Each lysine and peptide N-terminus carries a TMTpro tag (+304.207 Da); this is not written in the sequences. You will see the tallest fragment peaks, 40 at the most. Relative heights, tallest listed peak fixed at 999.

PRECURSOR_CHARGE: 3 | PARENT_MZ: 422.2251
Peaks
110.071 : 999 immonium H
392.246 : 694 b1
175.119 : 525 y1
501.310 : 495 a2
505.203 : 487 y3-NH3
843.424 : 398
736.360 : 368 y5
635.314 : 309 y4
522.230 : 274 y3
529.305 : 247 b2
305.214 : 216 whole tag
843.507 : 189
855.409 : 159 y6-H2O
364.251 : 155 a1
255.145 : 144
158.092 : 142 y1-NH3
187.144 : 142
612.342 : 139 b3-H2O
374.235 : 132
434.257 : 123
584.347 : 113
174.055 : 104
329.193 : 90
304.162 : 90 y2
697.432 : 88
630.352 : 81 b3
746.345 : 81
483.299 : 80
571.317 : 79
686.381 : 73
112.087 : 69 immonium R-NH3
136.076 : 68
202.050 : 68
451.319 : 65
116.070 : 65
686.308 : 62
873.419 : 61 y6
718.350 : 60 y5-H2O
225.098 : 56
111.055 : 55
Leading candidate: SHTIW[Dioxidation]ER
Posterior probability: 0.90
Modified residues: dioxidation on W5; Chemical formula: C49[13C]7H86N14[15N]2O17; Calculated mass: 1263.6532 Da; Explained intensity: 71%; Backbone bonds with an ion: 6 of 6; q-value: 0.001; Protein: Myomesin 2 (Myom2, Q14BI5); Protein positions: 162-168; Measured neutral mass: 1263.653 Da

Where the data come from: Sample origin: Mus musculus. Sample details: strain: C57BL/6J; genotype: wild type; mixed in run: ages 6, 15, 24 and 30 months. Digest: trypsin. Instrument of acquisition: Orbitrap Fusion Lumos.